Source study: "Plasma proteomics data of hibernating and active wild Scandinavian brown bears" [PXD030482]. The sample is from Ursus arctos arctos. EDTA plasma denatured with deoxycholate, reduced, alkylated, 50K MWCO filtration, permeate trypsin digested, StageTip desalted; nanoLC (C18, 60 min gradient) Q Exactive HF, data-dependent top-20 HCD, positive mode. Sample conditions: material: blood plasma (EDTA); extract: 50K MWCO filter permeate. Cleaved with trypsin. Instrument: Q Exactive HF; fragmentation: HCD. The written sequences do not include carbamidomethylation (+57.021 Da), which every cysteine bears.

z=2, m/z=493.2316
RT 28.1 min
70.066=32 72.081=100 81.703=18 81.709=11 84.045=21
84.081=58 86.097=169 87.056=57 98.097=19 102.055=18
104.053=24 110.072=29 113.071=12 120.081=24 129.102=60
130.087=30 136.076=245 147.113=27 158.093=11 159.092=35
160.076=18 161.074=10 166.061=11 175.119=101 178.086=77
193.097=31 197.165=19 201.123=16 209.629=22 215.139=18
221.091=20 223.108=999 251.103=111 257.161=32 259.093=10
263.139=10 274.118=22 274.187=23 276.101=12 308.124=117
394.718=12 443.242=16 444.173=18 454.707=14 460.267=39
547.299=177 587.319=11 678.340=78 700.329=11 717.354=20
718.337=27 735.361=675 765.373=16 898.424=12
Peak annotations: 175.119 y1 | 274.187 y2 | 460.267 y3 | 547.299 y4 | 678.340 y5 | 735.361 y6 | 898.424 y7 | 251.103 b2 | 308.124 b3 | 158.093 y1-NH3 | 257.161 y2-NH3 | 443.242 y3-NH3 | 717.354 y6-H2O | 718.337 y6-NH3 | 223.108 a2 | 193.097 YG-CO internal | 221.091 YG internal | 274.118 SW internal | 276.101 GMS internal | 72.081 imm(V) | 104.053 imm(M) | 136.076 imm(Y) | 159.092 imm(W)
Assignment: SYGMSWVR (prob. 0.99)
Elemental formula: C44H64N12O12S | Monoisotopic mass: 984.4487 Da | Precursor mass error: -0.1 ppm | Bond coverage: 7 of 7 | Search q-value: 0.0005 | Precursor neutral mass: 984.449 Da